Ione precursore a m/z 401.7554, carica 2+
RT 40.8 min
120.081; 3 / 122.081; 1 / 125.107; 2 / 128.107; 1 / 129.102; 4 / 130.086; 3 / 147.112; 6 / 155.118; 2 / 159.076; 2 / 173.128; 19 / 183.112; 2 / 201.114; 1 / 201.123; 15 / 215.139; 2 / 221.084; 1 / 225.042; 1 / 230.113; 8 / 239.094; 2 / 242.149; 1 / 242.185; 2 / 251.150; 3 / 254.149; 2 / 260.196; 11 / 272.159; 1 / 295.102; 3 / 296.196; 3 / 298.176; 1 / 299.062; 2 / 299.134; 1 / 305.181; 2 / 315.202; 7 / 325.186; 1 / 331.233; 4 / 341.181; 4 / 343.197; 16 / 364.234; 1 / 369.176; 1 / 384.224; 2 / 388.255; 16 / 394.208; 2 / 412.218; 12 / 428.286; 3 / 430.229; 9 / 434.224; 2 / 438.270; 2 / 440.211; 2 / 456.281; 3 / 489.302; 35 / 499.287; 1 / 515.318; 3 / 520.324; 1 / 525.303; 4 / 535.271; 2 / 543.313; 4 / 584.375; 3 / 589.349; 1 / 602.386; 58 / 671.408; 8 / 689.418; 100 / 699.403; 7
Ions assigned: 147.11 -> y(1) +K, 260.20 -> y(2) +I, 331.23 -> y(3) +A, 388.26 -> y(4) +G, 489.30 -> y(5) +T, 602.39 -> y(6) +L, 689.42 -> y(7) +S, 201.12 -> b(2) +LS, 543.31 -> b(6), 129.10 -> y(1)-H2O, 130.09 -> y(1)-NH3, 242.19 -> y(2)-H2O, 584.38 -> y(6)-H2O, 671.41 -> y(7)-H2O, 183.11 -> b(2)-H2O, 296.20 -> b(3)-H2O, 525.30 -> b(6)-H2O, 173.13 -> a(2), 515.32 -> a(6), 159.08 -> internal TG, 215.14 -> internal LT, 230.11 -> internal TGA, 242.15 -> internal GAI, 254.15 -> internal LTG-H2O, 272.16 -> internal LTG, 343.20 -> internal LTGA
Plausible peptides:
* LSLTGAIK, 99%
Mods: none
Chemical formula: C36H67N9O11
Intensity explained: 78%
Bond coverage: 7 of 7
Measured neutral mass: 801.496 Da
Stretches of unproven order: none

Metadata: The analysed material came from Staphylococcus aureus. Experimental condition: extract: insoluble protein fraction, trypsin digest. The peptides come from proteins digested with trypsin. Which instrument? Q Exactive.